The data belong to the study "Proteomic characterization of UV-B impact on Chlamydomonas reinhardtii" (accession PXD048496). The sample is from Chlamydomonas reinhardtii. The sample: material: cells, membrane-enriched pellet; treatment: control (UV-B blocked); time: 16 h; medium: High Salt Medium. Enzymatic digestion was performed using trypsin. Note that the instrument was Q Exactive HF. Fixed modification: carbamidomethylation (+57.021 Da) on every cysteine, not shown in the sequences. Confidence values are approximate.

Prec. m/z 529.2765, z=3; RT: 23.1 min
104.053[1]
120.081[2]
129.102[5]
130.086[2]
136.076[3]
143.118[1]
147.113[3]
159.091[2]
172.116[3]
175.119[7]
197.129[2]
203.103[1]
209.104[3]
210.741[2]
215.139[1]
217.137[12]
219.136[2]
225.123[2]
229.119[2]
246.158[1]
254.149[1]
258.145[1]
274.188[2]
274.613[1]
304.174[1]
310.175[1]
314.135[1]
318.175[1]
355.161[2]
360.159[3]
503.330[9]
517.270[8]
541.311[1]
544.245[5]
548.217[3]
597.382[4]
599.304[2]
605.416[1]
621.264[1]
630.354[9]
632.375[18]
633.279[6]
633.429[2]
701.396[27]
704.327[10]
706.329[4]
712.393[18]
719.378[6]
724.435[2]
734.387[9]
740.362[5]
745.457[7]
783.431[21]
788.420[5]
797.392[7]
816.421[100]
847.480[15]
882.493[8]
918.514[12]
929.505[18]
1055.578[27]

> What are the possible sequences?
RLVVEDAVAEEEAR
Est. probability: 99%
Other possibilities: none close

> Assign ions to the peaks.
[(175.119, "y1+"), (246.158, "y2+"), (597.382, "b5+"), (633.279, "y5+"), (704.327, "y6+"), (712.393, "b6+"), (783.431, "b7+"), (882.493, "b8+")]

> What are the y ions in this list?
y1, y2, y5 and y6.

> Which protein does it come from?
Uncharacterized protein (CHLRE_16g676550v5, A0A2K3CVC7), residues 232 to 245.

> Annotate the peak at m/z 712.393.
m/z 712.393 is due to b6+, that is, the first 6 residues (RLVVED), charge 1+.